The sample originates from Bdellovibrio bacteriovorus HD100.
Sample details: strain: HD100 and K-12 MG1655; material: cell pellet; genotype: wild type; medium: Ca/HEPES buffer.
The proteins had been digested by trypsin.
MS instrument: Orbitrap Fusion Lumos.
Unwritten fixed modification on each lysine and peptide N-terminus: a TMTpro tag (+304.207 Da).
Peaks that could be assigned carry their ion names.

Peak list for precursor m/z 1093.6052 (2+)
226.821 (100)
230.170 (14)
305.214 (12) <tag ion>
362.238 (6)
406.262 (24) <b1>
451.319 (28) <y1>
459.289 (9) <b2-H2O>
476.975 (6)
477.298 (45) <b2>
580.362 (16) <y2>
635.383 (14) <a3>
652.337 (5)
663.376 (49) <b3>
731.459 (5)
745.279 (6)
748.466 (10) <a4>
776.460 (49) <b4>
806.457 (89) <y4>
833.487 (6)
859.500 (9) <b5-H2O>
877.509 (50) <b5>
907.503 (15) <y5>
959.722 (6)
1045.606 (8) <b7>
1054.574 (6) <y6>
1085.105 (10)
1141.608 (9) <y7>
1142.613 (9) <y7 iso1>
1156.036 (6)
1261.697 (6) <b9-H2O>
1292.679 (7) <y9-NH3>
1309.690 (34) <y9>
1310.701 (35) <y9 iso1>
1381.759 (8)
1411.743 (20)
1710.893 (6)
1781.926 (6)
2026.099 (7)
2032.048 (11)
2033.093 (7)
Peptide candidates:
- TAWLTPASFTPEEK: secure, 99%
Mass error: +1.9 ppm
Cleavages seen: 11 of 13
From protein: beta-lactamase (Bd3212, Q6MIE8)
Taxon: Bdellovibrio bacteriovorus
Precursor neutral mass: 2185.196 Da
Residues the ladder does not order: P6-A7, P11-E12